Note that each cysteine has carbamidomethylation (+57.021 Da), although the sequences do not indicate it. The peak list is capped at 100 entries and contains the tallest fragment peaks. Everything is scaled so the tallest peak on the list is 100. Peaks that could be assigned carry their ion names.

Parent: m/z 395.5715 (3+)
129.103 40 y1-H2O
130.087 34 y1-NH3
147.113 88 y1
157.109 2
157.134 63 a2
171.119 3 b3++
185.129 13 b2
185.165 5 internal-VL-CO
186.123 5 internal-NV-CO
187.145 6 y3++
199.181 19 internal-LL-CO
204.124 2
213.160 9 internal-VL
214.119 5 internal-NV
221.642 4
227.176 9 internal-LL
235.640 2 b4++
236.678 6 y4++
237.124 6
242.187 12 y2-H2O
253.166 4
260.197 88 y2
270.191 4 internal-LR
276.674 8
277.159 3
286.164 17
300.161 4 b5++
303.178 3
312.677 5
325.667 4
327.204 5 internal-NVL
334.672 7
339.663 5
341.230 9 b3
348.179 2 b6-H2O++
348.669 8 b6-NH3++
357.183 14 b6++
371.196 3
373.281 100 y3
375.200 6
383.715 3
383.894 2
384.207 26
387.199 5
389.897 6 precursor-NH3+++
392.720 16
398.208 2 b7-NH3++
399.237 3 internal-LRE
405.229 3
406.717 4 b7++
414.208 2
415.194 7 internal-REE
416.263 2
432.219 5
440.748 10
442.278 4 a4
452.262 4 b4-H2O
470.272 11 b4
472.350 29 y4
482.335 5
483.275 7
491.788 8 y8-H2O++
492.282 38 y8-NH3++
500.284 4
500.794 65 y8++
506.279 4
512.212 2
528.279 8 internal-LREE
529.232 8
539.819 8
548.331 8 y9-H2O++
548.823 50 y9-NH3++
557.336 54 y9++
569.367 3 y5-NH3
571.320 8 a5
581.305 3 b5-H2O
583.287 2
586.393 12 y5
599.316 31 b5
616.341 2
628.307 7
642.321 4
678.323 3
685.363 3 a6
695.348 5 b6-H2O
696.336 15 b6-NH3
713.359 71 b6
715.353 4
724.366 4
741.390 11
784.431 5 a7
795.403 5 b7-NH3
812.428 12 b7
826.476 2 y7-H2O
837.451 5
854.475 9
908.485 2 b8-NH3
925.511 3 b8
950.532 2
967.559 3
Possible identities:
#1 ALREENVLLK (99%)
Theoretical neutral mass: 1183.6925 Da
Mass error: +0.2 ppm
Share of listed intensity explained: 81%
Bond coverage: 9 of 9
Residues whose order the peaks leave open: none

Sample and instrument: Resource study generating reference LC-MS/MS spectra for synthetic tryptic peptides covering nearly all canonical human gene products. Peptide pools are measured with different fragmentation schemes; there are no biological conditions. Experimental condition: run type: standard. Dissociation method: HCD. These are synthetic peptides, not a digest.